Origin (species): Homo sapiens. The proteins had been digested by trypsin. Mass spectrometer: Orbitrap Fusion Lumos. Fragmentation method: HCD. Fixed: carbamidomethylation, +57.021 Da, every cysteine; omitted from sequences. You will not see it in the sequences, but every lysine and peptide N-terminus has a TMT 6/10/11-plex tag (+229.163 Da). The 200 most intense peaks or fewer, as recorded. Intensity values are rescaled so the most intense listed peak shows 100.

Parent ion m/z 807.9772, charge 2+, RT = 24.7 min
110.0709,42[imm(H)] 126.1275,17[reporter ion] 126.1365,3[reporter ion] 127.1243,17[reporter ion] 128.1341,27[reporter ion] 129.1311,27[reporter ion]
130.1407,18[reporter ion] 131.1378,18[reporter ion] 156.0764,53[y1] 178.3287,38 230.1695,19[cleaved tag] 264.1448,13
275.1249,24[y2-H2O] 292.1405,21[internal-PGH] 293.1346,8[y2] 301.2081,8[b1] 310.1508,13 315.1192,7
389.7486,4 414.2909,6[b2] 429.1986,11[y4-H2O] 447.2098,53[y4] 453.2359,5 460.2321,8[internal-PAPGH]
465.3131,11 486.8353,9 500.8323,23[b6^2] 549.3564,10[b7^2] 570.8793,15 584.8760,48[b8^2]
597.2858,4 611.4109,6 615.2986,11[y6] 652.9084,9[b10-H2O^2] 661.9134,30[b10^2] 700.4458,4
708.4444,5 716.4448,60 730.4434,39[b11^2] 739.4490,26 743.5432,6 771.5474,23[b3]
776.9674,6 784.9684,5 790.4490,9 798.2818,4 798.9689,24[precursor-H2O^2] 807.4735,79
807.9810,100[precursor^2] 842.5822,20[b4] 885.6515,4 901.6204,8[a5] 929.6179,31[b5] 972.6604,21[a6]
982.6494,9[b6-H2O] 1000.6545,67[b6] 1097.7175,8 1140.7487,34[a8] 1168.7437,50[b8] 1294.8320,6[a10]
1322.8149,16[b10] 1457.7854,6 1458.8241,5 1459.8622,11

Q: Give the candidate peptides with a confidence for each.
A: ALKASAPAPGHH [very high, 99%]

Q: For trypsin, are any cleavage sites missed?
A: Total missed: 1 (after K3).

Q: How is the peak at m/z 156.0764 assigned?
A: m/z 156.0764 is y1: the last residue (H), charge 1+.

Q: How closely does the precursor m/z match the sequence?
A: Calculated m/z 807.9777 implies an error of -0.6 ppm.

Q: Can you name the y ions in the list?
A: y1, y2, y4 and y6.